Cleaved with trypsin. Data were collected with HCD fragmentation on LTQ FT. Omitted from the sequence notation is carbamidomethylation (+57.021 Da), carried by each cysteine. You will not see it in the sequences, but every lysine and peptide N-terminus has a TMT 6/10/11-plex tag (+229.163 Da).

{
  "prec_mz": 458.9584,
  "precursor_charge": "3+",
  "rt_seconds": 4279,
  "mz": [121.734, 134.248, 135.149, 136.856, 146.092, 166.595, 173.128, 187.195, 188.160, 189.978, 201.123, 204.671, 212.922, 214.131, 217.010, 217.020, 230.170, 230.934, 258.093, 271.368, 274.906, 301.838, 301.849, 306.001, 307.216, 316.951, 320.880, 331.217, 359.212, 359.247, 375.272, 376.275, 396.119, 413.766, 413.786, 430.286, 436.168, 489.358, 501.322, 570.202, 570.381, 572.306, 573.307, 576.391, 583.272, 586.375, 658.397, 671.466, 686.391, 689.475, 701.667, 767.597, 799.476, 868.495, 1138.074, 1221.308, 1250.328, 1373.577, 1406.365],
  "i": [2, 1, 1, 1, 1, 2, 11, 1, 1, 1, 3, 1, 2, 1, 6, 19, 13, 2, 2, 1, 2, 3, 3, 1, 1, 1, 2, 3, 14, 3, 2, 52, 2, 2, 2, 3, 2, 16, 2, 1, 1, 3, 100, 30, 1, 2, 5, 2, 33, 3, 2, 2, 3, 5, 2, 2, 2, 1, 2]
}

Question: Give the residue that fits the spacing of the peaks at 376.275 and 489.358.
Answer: The gap is 113.083, which matches leucine or isoleucine (L/I), residue mass 113.084.

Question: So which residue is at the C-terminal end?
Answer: Lysine, written K.

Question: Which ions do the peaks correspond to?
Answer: [(173.13, "internal-LS-CO"), (201.12, "internal-LS"), (230.17, "whole tag"), (331.22, "a1"), (359.21, "b1"), (359.25, "y1-NH3"), (376.28, "y1"), (430.29, "a2"), (489.36, "y2"), (573.31, "b3"), (576.39, "y3"), (658.40, "a4"), (671.47, "y4-H2O"), (686.39, "b4"), (689.48, "y4"), (799.48, "b5"), (868.50, "b6-H2O")]

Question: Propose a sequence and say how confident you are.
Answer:
1. EVDLLSLK	very high, 99%

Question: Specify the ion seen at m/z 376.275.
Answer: For m/z 376.275, the assignment is y1: the last residue (K), charge 1+.

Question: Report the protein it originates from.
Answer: Hemocyanin type 1 (A0A7R6RYX0), residues 2934 to 2941.

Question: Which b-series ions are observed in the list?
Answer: b1, b3, b4 and b5.